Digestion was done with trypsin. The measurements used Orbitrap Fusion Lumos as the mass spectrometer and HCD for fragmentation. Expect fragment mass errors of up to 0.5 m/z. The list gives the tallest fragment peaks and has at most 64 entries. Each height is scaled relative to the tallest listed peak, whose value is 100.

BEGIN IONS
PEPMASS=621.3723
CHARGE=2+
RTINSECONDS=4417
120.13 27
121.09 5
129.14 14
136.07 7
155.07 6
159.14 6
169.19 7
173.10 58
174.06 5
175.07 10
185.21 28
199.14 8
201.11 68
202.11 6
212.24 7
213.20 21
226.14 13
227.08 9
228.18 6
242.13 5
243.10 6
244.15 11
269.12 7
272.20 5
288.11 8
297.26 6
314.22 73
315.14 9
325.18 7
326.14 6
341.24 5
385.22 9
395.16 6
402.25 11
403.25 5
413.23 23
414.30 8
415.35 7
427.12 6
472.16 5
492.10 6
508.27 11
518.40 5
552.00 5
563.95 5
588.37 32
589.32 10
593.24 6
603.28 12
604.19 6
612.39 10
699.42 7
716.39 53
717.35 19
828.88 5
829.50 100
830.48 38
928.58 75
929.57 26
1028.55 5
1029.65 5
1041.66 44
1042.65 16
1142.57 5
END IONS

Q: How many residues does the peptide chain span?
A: Peptide length = 10 residues.

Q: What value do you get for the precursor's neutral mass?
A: 1240.730 Da [(m/z − 1.00728) × 2].

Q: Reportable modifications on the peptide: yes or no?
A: Nope.

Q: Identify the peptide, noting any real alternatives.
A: {"SLLVIQWNIR": "firm, 99%"}

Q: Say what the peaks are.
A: 175.07 = y1, 288.11 = y2, 402.25 = y3, 588.37 = y4, 716.39 = y5, 829.50 = y6, 928.58 = y7, 1041.66 = y8, 201.11 = b2, 314.22 = b3, 413.23 = b4, 699.42 = y5-17, 508.27 = b5-18, 173.10 = a2, 385.22 = y3-17 or a4, 612.39 = parent-18^2, 159.14 = imm. W, 414.30 = b4 13C, 589.32 = y4 13C, 717.35 = y5 13C, 830.48 = y6 13C, 929.57 = y7 13C, 1042.65 = y8 13C